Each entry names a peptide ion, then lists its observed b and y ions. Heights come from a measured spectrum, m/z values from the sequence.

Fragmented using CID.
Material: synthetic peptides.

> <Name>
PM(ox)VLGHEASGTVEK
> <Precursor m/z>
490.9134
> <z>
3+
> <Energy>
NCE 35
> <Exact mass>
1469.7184
mz	Abund	annotation
147.113	0.02	y1
245.095	0.13	b2
276.155	0.05	y2
310.666	0.02	y6++
326.168	0.38	b6++
344.164	0.07	b3
375.224	0.04	y3
390.689	0.45	b7++
410.706	0.03	y8++
426.208	0.29	b8++
457.248	0.08	b4
469.724	1.00	b9++
476.271	0.11	y4
479.235	0.34	y9++
498.234	0.03	b10++
507.746	0.16	y10++
514.269	0.11	b5
533.293	0.13	y5
548.758	0.08	b11++
564.288	0.18	y11++
598.292	0.03	b12++
613.822	0.43	y12++
620.325	0.31	y6
651.328	0.14	b6
662.814	0.08	b13++
687.340	0.15	y13++
691.362	0.44	y7
820.405	0.20	y8
851.408	0.02	b8
1014.485	0.02	y10
//

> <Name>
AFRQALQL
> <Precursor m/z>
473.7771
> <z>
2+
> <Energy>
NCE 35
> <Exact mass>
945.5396
mz	Abund	annotation
219.113	0.01	b2
260.160	0.11	y2
344.200	0.09	b6++
373.245	0.07	y3
375.214	0.05	b3
408.230	1.00	b7++
503.272	0.03	b4
572.340	0.02	y5
574.310	0.11	b5
687.394	0.38	b6
728.441	0.04	y6
815.452	0.09	b7
//

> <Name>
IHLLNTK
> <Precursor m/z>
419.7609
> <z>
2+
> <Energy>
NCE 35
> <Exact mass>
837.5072
mz	Abund	annotation
147.113	0.01	y1
248.160	0.02	y2
251.150	0.58	b2
362.203	0.04	y3
363.219	0.75	y6++
364.234	0.17	b3
475.287	0.17	y4
477.318	0.02	b4
588.372	1.00	y5
591.361	0.01	b5
692.409	0.02	b6
725.430	0.03	y6
//

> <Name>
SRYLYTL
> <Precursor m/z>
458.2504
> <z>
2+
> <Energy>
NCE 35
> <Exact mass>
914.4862
mz	Abund	annotation
132.102	0.07	y1
233.150	0.50	y2
244.140	0.07	b2
392.703	0.30	b6++
396.213	0.37	y3
407.204	0.03	b3
414.734	0.03	y6++
520.288	0.47	b4
672.360	0.10	y5
683.351	0.73	b5
784.399	1.00	b6
//

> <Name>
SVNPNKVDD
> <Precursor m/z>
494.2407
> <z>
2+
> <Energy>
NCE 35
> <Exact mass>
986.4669
mz	Abund	annotation
187.108	0.36	b2
249.072	0.31	y2
301.151	0.19	b3
344.169	0.08	y6++
348.140	0.06	y3
370.208	0.03	b7++
398.203	0.08	b4
401.190	0.89	y7++
427.722	0.67	b8++
450.725	0.14	y8++
476.235	1.00	y4
512.246	0.14	b5
640.341	0.14	b6
687.331	0.42	y6
739.410	0.44	b7
801.374	0.58	y7
854.437	0.22	b8
//

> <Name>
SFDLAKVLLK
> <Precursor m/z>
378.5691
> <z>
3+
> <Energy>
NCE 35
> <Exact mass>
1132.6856
mz	Abund	annotation
235.108	0.08	b2
336.244	0.02	y6++
350.135	0.03	b3
373.281	0.01	y3
392.786	0.07	y7++
450.300	1.00	y8++
472.349	0.03	y4
523.834	0.16	y9++
671.481	0.01	y6
//